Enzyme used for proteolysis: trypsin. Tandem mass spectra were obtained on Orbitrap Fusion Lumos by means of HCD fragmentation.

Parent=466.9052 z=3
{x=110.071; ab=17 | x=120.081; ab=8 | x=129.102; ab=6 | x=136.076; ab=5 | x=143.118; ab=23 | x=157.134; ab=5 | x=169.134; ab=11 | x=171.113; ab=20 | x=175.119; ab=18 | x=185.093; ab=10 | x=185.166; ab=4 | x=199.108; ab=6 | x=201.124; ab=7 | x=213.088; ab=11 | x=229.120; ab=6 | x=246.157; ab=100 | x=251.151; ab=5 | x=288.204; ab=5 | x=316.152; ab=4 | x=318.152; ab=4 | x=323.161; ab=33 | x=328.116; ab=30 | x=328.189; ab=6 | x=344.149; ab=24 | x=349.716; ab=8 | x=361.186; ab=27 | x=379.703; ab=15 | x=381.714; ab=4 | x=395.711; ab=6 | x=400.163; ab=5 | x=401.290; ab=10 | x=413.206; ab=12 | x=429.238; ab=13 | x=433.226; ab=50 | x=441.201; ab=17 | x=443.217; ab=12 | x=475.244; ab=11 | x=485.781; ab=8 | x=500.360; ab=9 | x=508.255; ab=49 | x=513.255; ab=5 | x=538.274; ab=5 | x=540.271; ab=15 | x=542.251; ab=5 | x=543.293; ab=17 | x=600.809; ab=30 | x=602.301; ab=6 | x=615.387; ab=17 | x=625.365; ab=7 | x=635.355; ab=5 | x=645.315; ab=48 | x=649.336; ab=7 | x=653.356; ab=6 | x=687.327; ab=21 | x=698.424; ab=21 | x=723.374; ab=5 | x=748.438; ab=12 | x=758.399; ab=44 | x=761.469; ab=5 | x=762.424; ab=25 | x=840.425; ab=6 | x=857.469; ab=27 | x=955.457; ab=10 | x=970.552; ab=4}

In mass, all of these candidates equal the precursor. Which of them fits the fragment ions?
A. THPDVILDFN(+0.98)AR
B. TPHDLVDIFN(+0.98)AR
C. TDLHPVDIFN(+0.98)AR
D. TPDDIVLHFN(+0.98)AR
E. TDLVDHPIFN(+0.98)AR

It's D: TPDDIVLHFN(+0.98)AR. b and y ions matched in the spectrum: 5 for A, 7 for B, 5 for C, 17 for D and 6 for E.

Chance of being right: 0.99
Explained peaks: 175.119: y1; 246.157: y2; 361.186: y3; 508.255: y4; 645.315: y5; 323.161: y5(2+); 758.399: y6; 379.703: y6(2+); 857.469: y7; 429.238: y7(2+); 970.552: y8; 485.781: y8(2+); 543.293: y9(2+); 600.809: y10(2+); 649.336: y11(2+); 433.226: y11(3+); 199.108: b2; 542.251: b5; 171.113: a2; 185.093: internal-PD-CO; 201.124: internal-DI-CO; 213.088: internal-PD; 229.120: internal-DI; 251.151: internal-LH; 328.116: internal-PDD; 328.189: internal-DIV; 344.149: internal-DDI; 400.163: internal-HFN(+0.98); 441.201: internal-PDDI; 443.217: internal-DDIV; 540.271: internal-PDDIV; 653.356: internal-PDDIVL; 110.071: Imm-H; 120.081: Imm-F